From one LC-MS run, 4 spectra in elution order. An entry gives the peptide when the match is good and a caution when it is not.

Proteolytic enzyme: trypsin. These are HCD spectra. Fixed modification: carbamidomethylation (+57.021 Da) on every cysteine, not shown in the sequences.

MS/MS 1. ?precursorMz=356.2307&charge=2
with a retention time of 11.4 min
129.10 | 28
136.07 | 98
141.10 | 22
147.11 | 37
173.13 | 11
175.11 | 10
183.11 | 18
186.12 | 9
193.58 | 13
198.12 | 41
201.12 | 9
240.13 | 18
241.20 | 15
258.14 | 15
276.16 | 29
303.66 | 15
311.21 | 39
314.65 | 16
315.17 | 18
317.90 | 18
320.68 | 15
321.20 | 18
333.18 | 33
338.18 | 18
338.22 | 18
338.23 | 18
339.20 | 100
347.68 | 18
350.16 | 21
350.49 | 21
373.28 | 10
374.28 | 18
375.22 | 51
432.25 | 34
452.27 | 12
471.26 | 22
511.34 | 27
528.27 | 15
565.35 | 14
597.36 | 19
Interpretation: KGPPGKK
Estimated probability: 0.80
Annotation:
m/z 147.11: y1
m/z 186.12: b2
m/z 565.35: b6

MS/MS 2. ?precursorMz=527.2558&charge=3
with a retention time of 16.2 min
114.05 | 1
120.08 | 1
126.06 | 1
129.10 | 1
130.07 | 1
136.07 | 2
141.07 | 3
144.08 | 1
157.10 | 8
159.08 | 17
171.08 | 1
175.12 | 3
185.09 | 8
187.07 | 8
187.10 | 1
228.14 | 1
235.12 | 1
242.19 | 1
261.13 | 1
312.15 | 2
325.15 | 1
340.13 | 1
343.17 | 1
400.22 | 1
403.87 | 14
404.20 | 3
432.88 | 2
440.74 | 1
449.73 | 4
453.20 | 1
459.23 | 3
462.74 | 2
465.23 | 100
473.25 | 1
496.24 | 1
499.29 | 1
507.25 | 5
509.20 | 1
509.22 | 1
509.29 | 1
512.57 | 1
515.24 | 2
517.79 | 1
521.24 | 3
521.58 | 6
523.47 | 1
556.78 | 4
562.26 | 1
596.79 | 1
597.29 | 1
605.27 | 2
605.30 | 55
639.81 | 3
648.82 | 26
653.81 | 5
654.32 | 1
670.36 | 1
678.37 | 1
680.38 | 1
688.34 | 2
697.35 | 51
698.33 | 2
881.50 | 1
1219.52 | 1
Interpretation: DAPSPVDAAFRYDR
Estimated probability: 0.99
Monoisotopic mass: 1578.7427 Da; Mass error: +1.8 ppm; Residues the ladder does not order: D1-A2, A8-D13
Annotation:
m/z 120.08: imm. F
m/z 136.07: imm. Y
m/z 157.10: int(PS-CO)
m/z 159.08: a2
m/z 175.12: y1
m/z 185.09: int(PS)
m/z 187.07: b2
m/z 432.88: y11^3+
m/z 449.73: y7^2+
m/z 465.23: y12^3+
m/z 496.24: int(PSPVD)
m/z 507.25: y8^2+
m/z 521.58: p-NH3^3+
m/z 556.78: y9^2+
m/z 596.79: y10-NH3^2+
m/z 597.29: y10-NH3^2+ M+1
m/z 605.30: y10^2+
m/z 639.81: y11-H2O^2+
m/z 648.82: y11^2+
m/z 688.34: y12-H2O^2+
m/z 697.35: y12^2+

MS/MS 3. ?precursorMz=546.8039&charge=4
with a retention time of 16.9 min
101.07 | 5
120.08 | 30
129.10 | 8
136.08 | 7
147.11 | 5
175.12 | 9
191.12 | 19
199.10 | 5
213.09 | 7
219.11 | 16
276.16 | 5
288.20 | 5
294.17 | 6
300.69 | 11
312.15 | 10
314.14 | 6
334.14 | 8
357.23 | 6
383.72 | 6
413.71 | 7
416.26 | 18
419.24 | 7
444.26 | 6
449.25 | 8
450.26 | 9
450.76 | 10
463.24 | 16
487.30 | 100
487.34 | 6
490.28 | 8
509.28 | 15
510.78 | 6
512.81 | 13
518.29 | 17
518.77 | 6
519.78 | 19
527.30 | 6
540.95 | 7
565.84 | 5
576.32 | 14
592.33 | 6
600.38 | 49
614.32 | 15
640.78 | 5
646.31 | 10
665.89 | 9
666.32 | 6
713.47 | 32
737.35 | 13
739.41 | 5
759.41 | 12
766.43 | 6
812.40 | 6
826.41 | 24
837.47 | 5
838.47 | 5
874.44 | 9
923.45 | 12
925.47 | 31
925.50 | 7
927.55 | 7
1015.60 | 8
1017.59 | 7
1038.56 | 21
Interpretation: RHPVLYAPTILSVANQYNK
Estimated probability: 0.99
Monoisotopic mass: 2183.1851 Da; Mass error: +0.6 ppm; Residues the ladder does not order: R1-P3, V4-Y6, P8-T9, N15-N18
Annotation:
m/z 101.07: imm. Q
m/z 129.10: y1-H2O
m/z 136.08: imm. Y
m/z 147.11: y1
m/z 383.72: b6^2+
m/z 419.24: b7^2+
m/z 449.25: y16^4+
m/z 450.26: b12^3+
m/z 509.28: b9-H2O^2+
m/z 518.29: b9^2+
m/z 518.77: y9^2+
m/z 565.84: b10-H2O^2+
m/z 665.89: b12-H2O^2+
m/z 666.32: y5
m/z 737.35: y6
m/z 766.43: b6
m/z 837.47: b7
m/z 838.47: b7 M+1
m/z 923.45: y8

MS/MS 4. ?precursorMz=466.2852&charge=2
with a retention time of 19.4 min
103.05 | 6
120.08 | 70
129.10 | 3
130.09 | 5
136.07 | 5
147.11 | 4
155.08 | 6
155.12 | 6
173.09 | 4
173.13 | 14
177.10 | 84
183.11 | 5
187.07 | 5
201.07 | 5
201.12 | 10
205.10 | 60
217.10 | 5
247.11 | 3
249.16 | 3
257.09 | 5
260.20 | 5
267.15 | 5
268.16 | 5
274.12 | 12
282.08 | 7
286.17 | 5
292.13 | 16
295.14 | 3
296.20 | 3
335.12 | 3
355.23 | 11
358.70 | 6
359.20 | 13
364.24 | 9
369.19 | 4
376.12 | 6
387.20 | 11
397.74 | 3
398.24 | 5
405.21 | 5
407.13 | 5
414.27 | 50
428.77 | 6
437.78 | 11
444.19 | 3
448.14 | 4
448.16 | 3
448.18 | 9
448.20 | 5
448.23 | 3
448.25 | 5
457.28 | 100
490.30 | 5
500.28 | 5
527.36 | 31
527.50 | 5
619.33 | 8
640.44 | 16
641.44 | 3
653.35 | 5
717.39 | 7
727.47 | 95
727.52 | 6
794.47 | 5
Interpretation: GFSLLPGLK
Estimated probability: 0.99
Monoisotopic mass: 930.5539 Da; Mass error: +2.1 ppm; Residues the ladder does not order: P6-G7
Annotation:
m/z 120.08: imm. F
m/z 130.09: y1-NH3
m/z 147.11: y1
m/z 155.08: int(PG)
m/z 173.13: int(SL-CO)
m/z 177.10: a2
m/z 183.11: int(SL-H2O)
m/z 201.12: int(SL)
m/z 205.10: b2
m/z 260.20: y2
m/z 268.16: int(LPG)
m/z 274.12: b3-H2O
m/z 292.13: b3
m/z 355.23: y7-H2O^2+
m/z 364.24: y7^2+
m/z 387.20: b4-H2O
m/z 414.27: y4
m/z 428.77: y8-H2O^2+
m/z 437.78: y8^2+
m/z 457.28: p-H2O^2+
m/z 500.28: b5-H2O
m/z 527.36: y5
m/z 640.44: y6
m/z 727.47: y7